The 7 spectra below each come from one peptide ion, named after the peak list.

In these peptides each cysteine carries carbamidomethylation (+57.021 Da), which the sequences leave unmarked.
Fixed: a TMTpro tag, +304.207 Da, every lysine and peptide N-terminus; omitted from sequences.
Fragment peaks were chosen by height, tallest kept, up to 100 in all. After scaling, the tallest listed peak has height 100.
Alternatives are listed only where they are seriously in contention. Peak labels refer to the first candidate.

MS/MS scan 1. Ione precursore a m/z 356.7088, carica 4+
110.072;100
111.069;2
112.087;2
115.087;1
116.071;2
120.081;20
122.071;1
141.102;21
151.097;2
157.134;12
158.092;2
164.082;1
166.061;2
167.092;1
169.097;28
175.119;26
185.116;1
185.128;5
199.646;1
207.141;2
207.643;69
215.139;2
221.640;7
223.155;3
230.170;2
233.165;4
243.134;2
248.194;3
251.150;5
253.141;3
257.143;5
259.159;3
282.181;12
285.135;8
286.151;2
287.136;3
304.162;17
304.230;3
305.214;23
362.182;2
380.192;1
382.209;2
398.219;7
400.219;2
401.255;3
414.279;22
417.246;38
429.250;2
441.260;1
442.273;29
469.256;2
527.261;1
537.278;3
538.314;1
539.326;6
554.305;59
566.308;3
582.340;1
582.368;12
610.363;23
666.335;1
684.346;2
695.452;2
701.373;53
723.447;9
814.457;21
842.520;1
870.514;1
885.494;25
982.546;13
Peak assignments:
- y(1), 175.119
- y(2), 304.162
- y(3), 417.246
- y(4), 554.305
- y(5), 701.373
- y(6), 814.457
- y(7), 885.494
- y(8), 982.546
- b(1), 442.273
- b(1)++, 221.640
- b(2), 539.326
- b(3), 610.363
- b(4), 723.447
- b(5), 870.514
- y(1)-NH3, 158.092
- y(2)-H2O, 286.151
- y(2)-NH3, 287.136
- y(3)-NH3, 400.219
- y(4)-NH3, 537.278
- y(5)-NH3, 684.346
- a(1), 414.279
- a(3), 582.368
- a(4), 695.452
- a(5), 842.520
- internal PA-CO, 141.102
- internal AL-CO, 157.134
- internal PA, 169.097
- internal AL, 185.128
- internal LE-CO, 215.139
- internal HL-CO, 223.155
- internal LE, 243.134
- internal HL, 251.150
- internal FH-CO, 257.143
- internal PAL, 282.181
- internal FH, 285.135
- internal HLE-H2O, 362.182
- internal HLE, 380.192
- internal LFH, 398.219
- internal PALF, 429.250
- internal ALFH, 469.256
- internal FHLE, 527.261
- internal PALFH, 566.308
- H immonium, 110.072
- R-NH3 immonium, 112.087
- F immonium, 120.081
- tag ion, 305.214
Shortlist: {"HPALFHLER": "99%"}
Monoisotopic mass: 1422.8057 Da
Protein's organism: Python bivittatus
Precursor neutral mass: 1422.806 Da
Order not fixed by the main ion series: none

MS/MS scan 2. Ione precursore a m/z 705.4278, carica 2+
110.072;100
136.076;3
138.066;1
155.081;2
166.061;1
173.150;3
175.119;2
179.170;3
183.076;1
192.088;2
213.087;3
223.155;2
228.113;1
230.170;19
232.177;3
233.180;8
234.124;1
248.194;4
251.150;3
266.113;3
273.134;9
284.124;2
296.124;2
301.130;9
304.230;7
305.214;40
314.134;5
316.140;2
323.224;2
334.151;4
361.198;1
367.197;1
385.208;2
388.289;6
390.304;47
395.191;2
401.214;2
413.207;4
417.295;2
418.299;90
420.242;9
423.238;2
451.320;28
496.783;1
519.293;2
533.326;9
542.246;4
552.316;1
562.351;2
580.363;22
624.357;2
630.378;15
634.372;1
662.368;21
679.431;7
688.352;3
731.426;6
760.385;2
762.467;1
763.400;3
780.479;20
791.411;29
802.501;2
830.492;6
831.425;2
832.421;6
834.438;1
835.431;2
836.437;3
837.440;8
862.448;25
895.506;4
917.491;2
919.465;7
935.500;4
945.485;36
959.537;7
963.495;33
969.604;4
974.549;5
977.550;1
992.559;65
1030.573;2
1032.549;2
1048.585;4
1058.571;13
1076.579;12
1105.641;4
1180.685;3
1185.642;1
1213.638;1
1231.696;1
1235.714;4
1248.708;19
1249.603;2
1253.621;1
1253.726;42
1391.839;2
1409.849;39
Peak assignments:
- y(1), 451.320
- y(2), 580.363
- y(3), 679.431
- y(4), 780.479
- y(5), 895.506
- y(6), 992.559
- y(6)++, 496.783
- b(1), 418.299
- b(3), 630.378
- b(4), 731.426
- b(5), 830.492
- b(6), 959.537
- y(2)-H2O, 562.351
- y(4)-H2O, 762.467
- y(6)-H2O, 974.549
- a(1), 390.304
- a(5), 802.501
- parent, 1409.849
- internal PDT-H2O, 296.124
- internal PDT, 314.134
- internal PDTV, 413.207
- internal PDTVE, 542.246
- tag ion, 305.214
Shortlist: {"LPDTVEK": "99%"}
Monoisotopic mass: 1408.8423 Da
Protein's organism: Python bivittatus
Precursor neutral mass: 1408.841 Da
Order not fixed by the main ion series: none

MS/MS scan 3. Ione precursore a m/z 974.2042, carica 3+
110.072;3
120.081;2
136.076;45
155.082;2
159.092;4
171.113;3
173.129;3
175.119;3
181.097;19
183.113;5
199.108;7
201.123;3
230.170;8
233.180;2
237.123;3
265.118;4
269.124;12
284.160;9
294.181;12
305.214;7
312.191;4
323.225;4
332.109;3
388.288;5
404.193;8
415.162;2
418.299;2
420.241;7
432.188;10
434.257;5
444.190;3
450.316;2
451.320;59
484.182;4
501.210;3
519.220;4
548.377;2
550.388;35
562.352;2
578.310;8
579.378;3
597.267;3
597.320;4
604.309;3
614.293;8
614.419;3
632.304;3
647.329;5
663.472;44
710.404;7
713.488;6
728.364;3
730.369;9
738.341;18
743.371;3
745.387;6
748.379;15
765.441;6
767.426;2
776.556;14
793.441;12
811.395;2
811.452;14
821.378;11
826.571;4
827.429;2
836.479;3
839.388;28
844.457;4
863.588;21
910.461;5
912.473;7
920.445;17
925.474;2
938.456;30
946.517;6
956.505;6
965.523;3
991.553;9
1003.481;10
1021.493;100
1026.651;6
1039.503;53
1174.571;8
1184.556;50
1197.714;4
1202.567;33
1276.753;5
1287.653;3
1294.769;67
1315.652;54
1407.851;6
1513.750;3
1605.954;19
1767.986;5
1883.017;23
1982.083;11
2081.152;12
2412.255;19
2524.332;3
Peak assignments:
- y(1), 451.320
- y(2), 550.388
- y(3), 663.472
- y(4), 776.556
- y(5), 863.588
- y(6), 1026.651
- y(8), 1197.714
- y(9), 1294.769
- y(10), 1407.851
- y(12), 1605.954
- b(1), 420.241
- b(3), 578.310
- b(4), 738.341
- b(5), 839.388
- b(6), 938.456
- b(7), 1039.503
- b(8), 1202.567
- b(9), 1315.652
- b(11), 1513.750
- y(9)-H2O, 1276.753
- b(5)-H2O, 821.378
- b(6)-H2O, 920.445
- b(7)-H2O, 1021.493
- b(8)-H2O, 1184.556
- a(5), 811.395
- a(6), 910.461
- a(8), 1174.571
- a(9), 1287.653
- internal PG, 155.082
- internal PT-CO, 171.113
- internal TV-CO, 173.129
- internal PT-H2O, 181.097
- internal TV-H2O, 183.113
- internal PT, 199.108
- internal TV, 201.123
- internal TY-CO, 237.123
- internal TY, 265.118
- internal PGN, 269.124
- internal LPT-H2O, 294.181
- internal LPT, 312.191
- internal PGNY, 432.188
- internal PGNYS, 519.220
- internal PGNYSI, 632.304
- Y immonium, 136.076
- tag ion, 305.214
Shortlist: {"DGTCTVTYLPTLPGNYSILVK": "99%"}
Monoisotopic mass: 2919.5913 Da
Protein's organism: Python bivittatus
Precursor neutral mass: 2919.591 Da
Order not fixed by the main ion series: G2-T3, P10-T11, G14-N15

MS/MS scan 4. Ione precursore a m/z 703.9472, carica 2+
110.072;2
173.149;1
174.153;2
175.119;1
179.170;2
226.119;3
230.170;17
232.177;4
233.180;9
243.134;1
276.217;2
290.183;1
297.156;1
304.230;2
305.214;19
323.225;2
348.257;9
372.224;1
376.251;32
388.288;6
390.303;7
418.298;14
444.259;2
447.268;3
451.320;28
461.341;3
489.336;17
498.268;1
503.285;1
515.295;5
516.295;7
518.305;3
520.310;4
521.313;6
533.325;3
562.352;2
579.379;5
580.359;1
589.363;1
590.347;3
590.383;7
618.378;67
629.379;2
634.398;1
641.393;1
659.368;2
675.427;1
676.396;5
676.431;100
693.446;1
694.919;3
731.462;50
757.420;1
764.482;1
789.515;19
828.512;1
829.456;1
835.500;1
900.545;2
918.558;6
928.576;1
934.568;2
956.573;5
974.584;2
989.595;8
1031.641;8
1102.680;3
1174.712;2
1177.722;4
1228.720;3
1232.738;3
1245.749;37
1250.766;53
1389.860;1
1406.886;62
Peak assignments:
- y(1), 451.320
- y(2), 579.379
- y(3), 676.431
- y(4), 789.515
- y(5), 918.558
- y(6), 1031.641
- b(1), 376.251
- b(2), 489.336
- b(3), 618.378
- b(4), 731.462
- b(5), 828.512
- b(6), 956.573
- y(2)-NH3, 562.352
- y(5)-H2O, 900.545
- a(1), 348.257
- a(2), 461.341
- a(3), 590.383
- a(6), 928.576
- parent, 1406.886
- internal PQ, 226.119
- internal LE, 243.134
- tag ion, 305.214
Shortlist: {"ALELPQK": "99%"}
Monoisotopic mass: 1405.8790 Da
Protein's organism: Python bivittatus
Precursor neutral mass: 1405.880 Da
Order not fixed by the main ion series: none

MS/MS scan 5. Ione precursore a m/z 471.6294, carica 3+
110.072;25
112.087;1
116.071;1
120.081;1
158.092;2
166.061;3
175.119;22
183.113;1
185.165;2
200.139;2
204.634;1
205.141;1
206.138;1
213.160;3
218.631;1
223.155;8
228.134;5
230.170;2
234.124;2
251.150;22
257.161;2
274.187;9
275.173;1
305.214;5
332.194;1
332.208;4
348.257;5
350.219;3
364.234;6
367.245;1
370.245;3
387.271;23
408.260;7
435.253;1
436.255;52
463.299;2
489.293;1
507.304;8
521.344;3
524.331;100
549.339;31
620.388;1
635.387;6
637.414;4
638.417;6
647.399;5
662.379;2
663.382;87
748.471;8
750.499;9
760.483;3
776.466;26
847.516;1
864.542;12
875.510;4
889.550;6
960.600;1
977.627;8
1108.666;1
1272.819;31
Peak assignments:
- y(1), 175.119
- y(2), 274.187
- y(3), 387.271
- y(4), 524.331
- y(5), 637.414
- y(6), 750.499
- y(7), 864.542
- y(8), 977.627
- b(1), 436.255
- b(2), 549.339
- b(3), 663.382
- b(4), 776.466
- b(5), 889.550
- y(1)-NH3, 158.092
- y(2)-NH3, 257.161
- y(3)-NH3, 370.245
- y(4)-NH3, 507.304
- y(5)-NH3, 620.388
- y(7)-NH3, 847.516
- y(8)-NH3, 960.600
- a(1), 408.260
- a(2), 521.344
- a(3), 635.387
- a(4), 748.471
- internal LV-CO, 185.165
- internal IN-CO, 200.139
- internal LV, 213.160
- internal IH-CO, 223.155
- internal IN, 228.134
- internal IH, 251.150
- internal HLV, 350.219
- internal IIH, 364.234
- internal IHLV, 463.299
- H immonium, 110.072
- R-NH3 immonium, 112.087
- tag ion, 305.214
Shortlist: {"MINIIHLVR": "99%"}
Monoisotopic mass: 1411.8658 Da
Protein's organism: Python bivittatus
Precursor neutral mass: 1411.866 Da
Order not fixed by the main ion series: none

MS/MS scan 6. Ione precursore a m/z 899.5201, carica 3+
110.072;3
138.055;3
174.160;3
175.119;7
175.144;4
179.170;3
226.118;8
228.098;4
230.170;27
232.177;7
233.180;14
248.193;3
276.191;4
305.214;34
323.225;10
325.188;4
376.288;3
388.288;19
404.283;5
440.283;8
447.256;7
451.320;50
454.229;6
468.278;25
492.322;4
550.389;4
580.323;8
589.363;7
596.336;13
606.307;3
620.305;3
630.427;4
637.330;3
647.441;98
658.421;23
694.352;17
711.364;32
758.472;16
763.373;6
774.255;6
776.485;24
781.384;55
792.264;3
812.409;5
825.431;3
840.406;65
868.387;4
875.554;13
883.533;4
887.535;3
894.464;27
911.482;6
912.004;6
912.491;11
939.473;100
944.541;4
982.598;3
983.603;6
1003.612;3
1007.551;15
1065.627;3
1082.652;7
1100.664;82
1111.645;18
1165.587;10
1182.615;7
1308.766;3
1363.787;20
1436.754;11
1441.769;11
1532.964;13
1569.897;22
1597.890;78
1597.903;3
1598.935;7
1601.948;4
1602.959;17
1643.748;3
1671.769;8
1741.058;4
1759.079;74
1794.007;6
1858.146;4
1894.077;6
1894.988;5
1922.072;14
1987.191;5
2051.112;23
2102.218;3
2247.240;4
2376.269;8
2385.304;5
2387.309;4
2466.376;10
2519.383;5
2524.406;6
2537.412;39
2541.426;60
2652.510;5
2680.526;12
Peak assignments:
- y(1), 451.320
- y(2), 550.389
- y(3), 647.441
- y(4), 776.485
- y(5), 875.554
- y(6), 1003.612
- y(7), 1100.664
- y(8), 1532.964
- b(1), 468.278
- b(2), 596.336
- b(3), 711.364
- b(4), 840.406
- b(5), 939.473
- y(4)-H2O, 758.472
- y(7)-H2O, 1082.652
- y(10)-NH3, 1741.058
- a(1), 440.283
- a(4), 812.409
- a(5), 911.482
- internal VPQ, 325.188
- internal EVPQ, 454.229
- internal PQK, 658.421
- internal PQKPQ, 883.533
- internal PQKPQV, 982.598
- tag ion, 305.214
Shortlist: {"YQDEVPQKPQVEPVK": "99%"}
Monoisotopic mass: 2695.5367 Da
Protein's organism: Python bivittatus
Precursor neutral mass: 2695.538 Da
Order not fixed by the main ion series: P6-Q7

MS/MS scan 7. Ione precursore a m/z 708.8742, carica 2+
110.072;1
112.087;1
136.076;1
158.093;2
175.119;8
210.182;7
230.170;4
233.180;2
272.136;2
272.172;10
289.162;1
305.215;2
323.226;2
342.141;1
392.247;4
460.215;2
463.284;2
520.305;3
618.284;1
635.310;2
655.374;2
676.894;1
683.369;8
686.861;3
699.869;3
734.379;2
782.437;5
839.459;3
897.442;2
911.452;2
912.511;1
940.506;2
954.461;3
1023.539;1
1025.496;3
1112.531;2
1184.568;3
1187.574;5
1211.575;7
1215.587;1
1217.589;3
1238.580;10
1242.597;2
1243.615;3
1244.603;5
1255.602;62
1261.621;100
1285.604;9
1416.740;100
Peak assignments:
- y(1), 175.119
- y(2), 289.162
- y(6), 635.310
- y(7), 734.379
- y(8), 897.442
- y(9), 954.461
- y(10), 1025.496
- b(1), 392.247
- b(2), 463.284
- b(3), 520.305
- b(4), 683.369
- b(5), 782.437
- b(6), 839.459
- b(7), 940.506
- y(1)-NH3, 158.093
- y(2)-NH3, 272.136
- y(4)-NH3, 460.215
- y(6)-NH3, 618.284
- b(8)-H2O, 1023.539
- a(4), 655.374
- a(7), 912.511
- parent-H2O++, 699.869
- parent, 1416.740
- R-NH3 immonium, 112.087
- Y immonium, 136.076
- tag ion, 305.215
Shortlist: {"SAGYVGTTSNR": "90%"}
Monoisotopic mass: 1415.7329 Da
Protein's organism: Python bivittatus
Precursor neutral mass: 1415.734 Da
Order not fixed by the main ion series: T8-S9

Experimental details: Sample from Python bivittatus. Enzyme: trypsin. Data acquired on Q Exactive HF-X. Charge deconvolution was applied to those fragments whose charge was readable.